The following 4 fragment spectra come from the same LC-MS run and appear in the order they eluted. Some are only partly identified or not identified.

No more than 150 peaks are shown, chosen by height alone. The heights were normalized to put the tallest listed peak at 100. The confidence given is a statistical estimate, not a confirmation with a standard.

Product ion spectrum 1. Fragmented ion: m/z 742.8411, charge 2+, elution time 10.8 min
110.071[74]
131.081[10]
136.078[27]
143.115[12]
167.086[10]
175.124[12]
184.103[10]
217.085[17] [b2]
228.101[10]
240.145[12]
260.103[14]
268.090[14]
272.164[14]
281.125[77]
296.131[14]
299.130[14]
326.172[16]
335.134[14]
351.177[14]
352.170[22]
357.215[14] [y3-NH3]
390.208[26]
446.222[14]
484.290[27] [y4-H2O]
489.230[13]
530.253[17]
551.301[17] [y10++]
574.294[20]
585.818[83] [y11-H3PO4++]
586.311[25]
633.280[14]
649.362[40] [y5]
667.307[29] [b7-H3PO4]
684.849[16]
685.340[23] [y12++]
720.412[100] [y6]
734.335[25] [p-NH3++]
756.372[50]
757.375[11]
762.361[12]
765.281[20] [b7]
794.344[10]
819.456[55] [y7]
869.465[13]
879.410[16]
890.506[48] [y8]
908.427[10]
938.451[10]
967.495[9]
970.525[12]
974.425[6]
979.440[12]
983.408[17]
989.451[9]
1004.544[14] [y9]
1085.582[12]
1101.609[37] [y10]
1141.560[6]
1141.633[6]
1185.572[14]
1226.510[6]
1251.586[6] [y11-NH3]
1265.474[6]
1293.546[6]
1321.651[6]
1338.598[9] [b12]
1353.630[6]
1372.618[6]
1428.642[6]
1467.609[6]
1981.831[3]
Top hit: DTS[+79.9663]PNAVAFQQVK (prob. 99%)
Modifications: phosphorylation on S3; Calculated mass: 1483.6708 Da; Intensity explained: 41%; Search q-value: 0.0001

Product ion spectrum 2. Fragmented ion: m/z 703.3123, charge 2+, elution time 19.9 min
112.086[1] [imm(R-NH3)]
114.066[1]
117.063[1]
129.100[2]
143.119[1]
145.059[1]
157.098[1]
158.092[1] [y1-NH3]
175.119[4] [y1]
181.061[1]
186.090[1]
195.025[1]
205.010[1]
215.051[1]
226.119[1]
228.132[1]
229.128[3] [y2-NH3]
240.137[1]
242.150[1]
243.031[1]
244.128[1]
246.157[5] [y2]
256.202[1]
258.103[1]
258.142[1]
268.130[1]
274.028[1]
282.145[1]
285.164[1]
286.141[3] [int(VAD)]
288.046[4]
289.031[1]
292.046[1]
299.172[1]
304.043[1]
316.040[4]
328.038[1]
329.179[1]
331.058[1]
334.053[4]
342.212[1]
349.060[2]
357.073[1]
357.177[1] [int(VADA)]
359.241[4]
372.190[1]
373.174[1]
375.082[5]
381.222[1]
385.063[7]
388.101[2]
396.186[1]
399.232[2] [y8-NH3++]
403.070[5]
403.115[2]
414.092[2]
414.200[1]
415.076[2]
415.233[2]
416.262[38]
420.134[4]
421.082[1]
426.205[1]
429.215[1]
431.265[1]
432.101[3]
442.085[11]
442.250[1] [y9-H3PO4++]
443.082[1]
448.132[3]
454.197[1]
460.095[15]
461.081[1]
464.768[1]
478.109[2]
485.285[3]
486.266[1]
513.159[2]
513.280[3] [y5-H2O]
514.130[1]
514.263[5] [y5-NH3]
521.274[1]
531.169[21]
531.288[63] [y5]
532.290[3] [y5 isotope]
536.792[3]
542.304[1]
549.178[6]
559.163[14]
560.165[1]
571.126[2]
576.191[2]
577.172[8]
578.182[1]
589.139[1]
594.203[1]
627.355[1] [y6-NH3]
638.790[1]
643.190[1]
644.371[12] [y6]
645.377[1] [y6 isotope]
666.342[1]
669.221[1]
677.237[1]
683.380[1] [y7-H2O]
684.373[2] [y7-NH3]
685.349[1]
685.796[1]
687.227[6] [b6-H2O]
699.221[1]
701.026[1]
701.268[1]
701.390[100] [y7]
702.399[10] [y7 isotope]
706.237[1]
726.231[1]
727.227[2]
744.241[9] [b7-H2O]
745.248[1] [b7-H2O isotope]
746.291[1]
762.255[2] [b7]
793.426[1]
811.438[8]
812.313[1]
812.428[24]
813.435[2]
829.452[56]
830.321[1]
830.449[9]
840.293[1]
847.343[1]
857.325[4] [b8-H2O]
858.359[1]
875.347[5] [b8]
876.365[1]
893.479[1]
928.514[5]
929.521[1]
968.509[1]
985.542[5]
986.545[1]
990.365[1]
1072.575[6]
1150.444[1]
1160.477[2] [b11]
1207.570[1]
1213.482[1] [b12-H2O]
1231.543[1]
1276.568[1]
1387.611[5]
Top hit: VT[+79.9663]SGS[+79.9663]IGLVADAR (prob. 60%); VT[+79.9663]S[+79.9663]GSIGLVADAR (prob. 15%); VTS[+79.9663]GS[+79.9663]IGLVADAR (prob. 10%)
The peaks do not settle the modification site.

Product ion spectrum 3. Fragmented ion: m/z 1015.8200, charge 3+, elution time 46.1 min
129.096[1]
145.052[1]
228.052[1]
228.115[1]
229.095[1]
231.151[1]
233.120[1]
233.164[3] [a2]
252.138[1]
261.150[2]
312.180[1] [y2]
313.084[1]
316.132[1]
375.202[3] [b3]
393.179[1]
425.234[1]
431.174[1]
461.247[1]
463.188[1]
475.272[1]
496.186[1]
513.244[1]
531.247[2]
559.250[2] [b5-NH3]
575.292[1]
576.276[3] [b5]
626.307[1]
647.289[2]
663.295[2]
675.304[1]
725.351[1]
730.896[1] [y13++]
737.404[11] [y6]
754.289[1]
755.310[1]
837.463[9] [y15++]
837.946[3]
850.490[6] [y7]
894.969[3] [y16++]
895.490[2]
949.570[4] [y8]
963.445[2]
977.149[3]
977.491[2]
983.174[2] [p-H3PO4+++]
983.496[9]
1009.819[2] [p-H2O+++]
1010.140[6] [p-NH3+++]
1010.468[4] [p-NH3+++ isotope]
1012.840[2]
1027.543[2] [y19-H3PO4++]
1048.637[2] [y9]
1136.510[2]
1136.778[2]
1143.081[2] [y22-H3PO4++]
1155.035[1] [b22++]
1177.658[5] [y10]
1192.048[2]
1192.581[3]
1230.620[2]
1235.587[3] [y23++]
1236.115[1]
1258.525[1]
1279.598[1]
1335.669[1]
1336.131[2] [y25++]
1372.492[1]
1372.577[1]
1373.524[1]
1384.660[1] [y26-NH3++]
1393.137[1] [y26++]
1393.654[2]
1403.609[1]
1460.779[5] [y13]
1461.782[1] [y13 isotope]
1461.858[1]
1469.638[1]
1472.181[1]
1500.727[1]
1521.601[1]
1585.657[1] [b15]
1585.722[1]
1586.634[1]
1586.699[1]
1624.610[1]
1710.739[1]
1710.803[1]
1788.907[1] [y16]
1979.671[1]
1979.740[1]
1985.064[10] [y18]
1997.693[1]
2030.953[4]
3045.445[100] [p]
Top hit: IFNNSSGSSS[+79.9663]PVDGRPADEVVLPNTLHR (prob. 95%)
Modifications: phosphorylation on S10; Calculated mass: 3044.4353 Da; Intensity explained: 69%

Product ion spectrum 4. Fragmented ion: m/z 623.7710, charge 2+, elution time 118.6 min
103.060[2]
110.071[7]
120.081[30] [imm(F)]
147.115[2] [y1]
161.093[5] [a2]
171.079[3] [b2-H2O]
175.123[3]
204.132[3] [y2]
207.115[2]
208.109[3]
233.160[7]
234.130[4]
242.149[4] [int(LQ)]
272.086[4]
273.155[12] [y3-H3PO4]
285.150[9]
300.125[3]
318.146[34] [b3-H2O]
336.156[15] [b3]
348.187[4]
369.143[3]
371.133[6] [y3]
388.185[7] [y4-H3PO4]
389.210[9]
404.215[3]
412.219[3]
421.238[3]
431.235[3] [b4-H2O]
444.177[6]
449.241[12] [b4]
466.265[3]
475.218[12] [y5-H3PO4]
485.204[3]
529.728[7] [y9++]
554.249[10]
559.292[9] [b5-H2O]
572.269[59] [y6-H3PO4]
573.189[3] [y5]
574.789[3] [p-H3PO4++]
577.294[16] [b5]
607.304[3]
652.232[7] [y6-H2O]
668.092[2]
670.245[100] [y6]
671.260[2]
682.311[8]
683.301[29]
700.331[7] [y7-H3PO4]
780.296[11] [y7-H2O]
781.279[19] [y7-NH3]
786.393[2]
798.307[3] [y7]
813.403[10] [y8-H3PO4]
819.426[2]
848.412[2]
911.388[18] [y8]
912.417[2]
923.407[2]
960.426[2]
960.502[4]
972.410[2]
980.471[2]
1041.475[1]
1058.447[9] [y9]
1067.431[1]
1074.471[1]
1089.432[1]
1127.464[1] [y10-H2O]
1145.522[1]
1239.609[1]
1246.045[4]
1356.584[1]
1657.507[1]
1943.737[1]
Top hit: TSFLQPSDS[+79.9663]GK (prob. 99%)
Modifications: phosphorylation on S9; Calculated mass: 1245.5278 Da; Intensity explained: 72%; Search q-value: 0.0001

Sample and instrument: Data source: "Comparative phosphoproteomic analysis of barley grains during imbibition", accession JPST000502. Embryos from imbibed half-grains were extracted in 8 M urea, digested with Lys-C and trypsin, and SDB-XC desalted. Phosphopeptides were enriched by HAMMOC titania tips and analysed by LC-MS/MS on a TripleTOF 5600. Sample conditions: organism: Hordeum vulgare; strain: Golden Promise; material: embryo; extract: phosphopeptide enrichment (HAMMOC, titania). Digestion of the proteins employed trypsin. For these measurements the instrument was TripleTOF 5600.